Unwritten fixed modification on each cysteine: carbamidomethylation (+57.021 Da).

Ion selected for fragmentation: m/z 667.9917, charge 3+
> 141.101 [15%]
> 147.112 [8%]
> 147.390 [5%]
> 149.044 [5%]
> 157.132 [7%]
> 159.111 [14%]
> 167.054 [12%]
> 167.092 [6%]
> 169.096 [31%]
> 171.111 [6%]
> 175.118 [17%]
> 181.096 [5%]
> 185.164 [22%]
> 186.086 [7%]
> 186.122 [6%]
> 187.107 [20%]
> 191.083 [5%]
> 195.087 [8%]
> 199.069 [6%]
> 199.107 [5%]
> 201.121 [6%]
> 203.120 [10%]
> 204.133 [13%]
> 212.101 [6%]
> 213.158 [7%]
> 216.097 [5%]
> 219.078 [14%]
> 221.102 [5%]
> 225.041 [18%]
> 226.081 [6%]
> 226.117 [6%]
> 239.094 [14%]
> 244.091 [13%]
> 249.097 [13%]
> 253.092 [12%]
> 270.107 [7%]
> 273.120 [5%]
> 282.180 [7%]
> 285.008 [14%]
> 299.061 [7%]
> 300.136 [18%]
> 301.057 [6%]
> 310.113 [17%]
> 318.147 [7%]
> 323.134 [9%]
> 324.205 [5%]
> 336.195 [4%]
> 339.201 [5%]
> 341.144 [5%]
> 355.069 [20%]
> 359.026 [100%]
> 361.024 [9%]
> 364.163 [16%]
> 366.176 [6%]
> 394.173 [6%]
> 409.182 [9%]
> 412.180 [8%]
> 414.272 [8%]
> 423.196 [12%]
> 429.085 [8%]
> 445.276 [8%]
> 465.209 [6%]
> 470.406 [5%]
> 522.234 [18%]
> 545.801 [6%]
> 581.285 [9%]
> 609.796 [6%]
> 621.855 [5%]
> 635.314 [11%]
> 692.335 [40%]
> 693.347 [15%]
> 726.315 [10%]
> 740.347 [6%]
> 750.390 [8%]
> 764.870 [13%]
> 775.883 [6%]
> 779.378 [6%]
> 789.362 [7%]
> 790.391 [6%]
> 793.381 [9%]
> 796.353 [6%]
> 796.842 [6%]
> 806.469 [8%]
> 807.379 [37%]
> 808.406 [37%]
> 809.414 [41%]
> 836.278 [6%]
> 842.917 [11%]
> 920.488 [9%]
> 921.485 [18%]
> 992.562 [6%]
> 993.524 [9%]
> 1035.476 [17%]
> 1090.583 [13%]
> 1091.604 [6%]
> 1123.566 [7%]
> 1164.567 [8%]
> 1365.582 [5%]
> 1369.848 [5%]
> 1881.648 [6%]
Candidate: VSMVGHDLKLDN(+0.98)GIGTCGK
Posterior probability: 0.95
Modified residues: deamidation on N12 | Elemental formula: C83H140N24O29S2 | Intensity explained: 27% | Bonds covered: 13 of 18 | Source protein: Putative peptidase (tldD, A0A0K2GAC9) | Taxon: Nitrospira moscoviensis | Precursor neutral mass: 2000.953 Da
Matched peaks: 147.112 y1 | 204.133 y2 | 364.163 y3 | 465.209 y4 | 522.234 y5 | 635.314 y6 | 692.335 y7 | 1035.476 y10 | 764.870 y14^2+ | 793.381 y15^2+ | 842.917 y16^2+ | 187.107 b2 | 318.147 b3 | 726.315 b7 | 186.122 y2-18 | 169.096 b2-18 | 300.136 b3-18 | 159.111 a2 | 310.113 int(GHD) | 366.176 int(HDL) | 409.182 int(VGHD) | 423.196 int(GHDL)

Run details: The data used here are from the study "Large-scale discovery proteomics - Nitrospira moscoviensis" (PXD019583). Organism(s): Nitrospira moscoviensis. The sample: run type: fraction series; strain: M-1; genome: NZ_CP011801.1; material: cells; medium: NOB mineral salts medium with nitrite; setting: membrane bioreactor, steady state; extract: soluble protein fraction, high pH reversed-phase fractionated; fraction: high pH fraction 4. Protease used: trypsin. Mass spectrometer: Q Exactive.